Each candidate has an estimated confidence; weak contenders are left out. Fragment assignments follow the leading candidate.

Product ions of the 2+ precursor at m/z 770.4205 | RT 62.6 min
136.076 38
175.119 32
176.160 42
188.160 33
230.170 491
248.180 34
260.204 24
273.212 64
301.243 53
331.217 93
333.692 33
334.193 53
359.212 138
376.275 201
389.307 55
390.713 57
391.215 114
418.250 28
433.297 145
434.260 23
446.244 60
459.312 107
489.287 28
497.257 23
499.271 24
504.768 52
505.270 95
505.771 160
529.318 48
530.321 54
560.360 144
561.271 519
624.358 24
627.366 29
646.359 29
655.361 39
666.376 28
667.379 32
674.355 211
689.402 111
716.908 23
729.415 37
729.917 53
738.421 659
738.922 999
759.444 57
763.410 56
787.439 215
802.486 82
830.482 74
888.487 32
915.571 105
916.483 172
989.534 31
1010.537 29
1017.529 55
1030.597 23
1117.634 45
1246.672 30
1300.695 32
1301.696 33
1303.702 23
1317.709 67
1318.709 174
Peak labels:
- 376.275: y1 +K[+229.1629]
- 624.358: y3 +TM[+15.9949]
- 359.212: b1 +[+229.1629]-E
- 446.244: b2 +S
- 561.271: b3 +D
- 674.355: b4 +L
- 787.439: b5 +L
- 916.483: b6 +E
- 1017.529: b7 +T
- 459.312: y2-CH4SO
- 560.360: y3-CH4SO
- 689.402: y4-CH4SO
- 802.486: y5-CH4SO
- 915.571: y6-CH4SO
- 1030.597: y7-CH4SO
- 1117.634: y8-CH4SO
- 331.217: a1
- 418.250: a2
- 646.359: a4
- 759.444: a5
- 888.487: a6
- 989.534: a7
- 738.421: precursor-CH4SO^2+
- 230.170: cleaved tag
- 738.922: precursor-CH4SO^2+ isotope
Putative peptide: [+229.1629]-ESDLLETM[+15.9949]K[+229.1629]
ID confidence: almost certain
Calculated mass: 1538.8268 Da
Protein's organism: Drosophila melanogaster

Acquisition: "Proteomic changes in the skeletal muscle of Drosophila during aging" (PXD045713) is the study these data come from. Organism of origin: Drosophila melanogaster. Conditions of this sample: run type: fraction series; strain: w1118; material: thorax (skeletal muscle), male; mixed conditions: age 1 week and 8 weeks; fraction: 8. Digestion was done with trypsin. Run on Orbitrap Fusion, fragmented with HCD.